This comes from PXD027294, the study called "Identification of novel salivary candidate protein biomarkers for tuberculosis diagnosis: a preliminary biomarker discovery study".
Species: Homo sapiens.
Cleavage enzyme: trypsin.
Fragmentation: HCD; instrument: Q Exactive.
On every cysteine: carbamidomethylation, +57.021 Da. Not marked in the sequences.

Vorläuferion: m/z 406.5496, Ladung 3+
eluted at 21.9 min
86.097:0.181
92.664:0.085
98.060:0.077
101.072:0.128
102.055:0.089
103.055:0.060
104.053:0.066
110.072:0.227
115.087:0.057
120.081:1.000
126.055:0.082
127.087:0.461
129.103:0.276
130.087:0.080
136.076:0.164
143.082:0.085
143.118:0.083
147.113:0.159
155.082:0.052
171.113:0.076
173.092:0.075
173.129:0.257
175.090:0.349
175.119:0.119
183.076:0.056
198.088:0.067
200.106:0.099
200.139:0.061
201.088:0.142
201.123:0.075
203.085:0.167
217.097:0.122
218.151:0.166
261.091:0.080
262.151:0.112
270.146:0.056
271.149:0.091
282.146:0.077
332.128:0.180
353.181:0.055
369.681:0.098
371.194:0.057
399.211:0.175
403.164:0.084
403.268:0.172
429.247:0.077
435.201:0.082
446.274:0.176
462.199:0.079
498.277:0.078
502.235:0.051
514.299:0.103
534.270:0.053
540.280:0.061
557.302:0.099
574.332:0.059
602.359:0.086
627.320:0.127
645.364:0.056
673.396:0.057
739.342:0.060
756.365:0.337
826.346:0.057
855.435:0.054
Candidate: AMEAVAAQGK(+43.01)AK, highly likely
Precursor error: +2.9 ppm; Share of listed intensity explained: 30%; Neutral mass: 1216.627 Da; Order not fixed by the main ion series: A1-M2, G9-K10
Assignments: 147.113 y1+ | 218.151 y2+ | 446.274 y4+ | 574.332 y5+ | 645.364 y6+ | 203.085 b2+ | 332.128 b3+ | 403.164 b4+ | 502.235 b5+ | 129.103 y1-H2O+ | 130.087 y1-NH3+ | 200.139 y2-H2O+ | 201.123 y2-NH3+ | 429.247 y4-NH3+ | 557.302 y5-NH3+ | 175.090 a2+ | 371.194 int(EAVA) | 101.072 Q immonium | 102.055 E immonium | 104.053 M immonium